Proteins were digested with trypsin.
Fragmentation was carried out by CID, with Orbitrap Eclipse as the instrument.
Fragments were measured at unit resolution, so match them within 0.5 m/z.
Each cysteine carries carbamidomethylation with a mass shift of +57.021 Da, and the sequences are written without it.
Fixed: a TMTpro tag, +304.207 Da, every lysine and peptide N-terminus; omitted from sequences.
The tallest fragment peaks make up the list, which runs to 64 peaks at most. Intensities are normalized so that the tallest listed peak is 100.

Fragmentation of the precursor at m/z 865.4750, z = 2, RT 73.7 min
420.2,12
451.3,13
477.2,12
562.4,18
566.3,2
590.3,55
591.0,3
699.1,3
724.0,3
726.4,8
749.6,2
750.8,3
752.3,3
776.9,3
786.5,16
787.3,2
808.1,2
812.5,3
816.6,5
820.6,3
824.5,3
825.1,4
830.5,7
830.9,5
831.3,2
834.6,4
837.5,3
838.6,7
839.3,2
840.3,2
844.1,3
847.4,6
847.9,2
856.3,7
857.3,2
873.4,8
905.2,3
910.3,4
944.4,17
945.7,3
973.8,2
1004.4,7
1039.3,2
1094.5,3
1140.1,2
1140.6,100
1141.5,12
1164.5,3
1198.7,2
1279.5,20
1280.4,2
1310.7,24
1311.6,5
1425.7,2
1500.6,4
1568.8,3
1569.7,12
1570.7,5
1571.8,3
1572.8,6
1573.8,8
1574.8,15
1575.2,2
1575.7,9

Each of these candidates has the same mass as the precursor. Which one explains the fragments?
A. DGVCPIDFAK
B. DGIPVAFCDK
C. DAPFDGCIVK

Answer B: DGIPVAFCDK.

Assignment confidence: 99%
Peak labels: 420.2 b1 | 451.3 y1 | 477.2 b2 | 562.4 a3 | 566.3 y2 | 590.3 b3 | 726.4 y3 | 786.5 b5 | 787.3 b5 M+1 | 873.4 y4 | 944.4 y5 | 1004.4 b7 | 1140.6 y7 | 1141.5 y7 M+1 | 1164.5 b8 | 1279.5 b9 | 1280.4 b9 M+1 | 1310.7 y9 | 1311.6 y9 M+1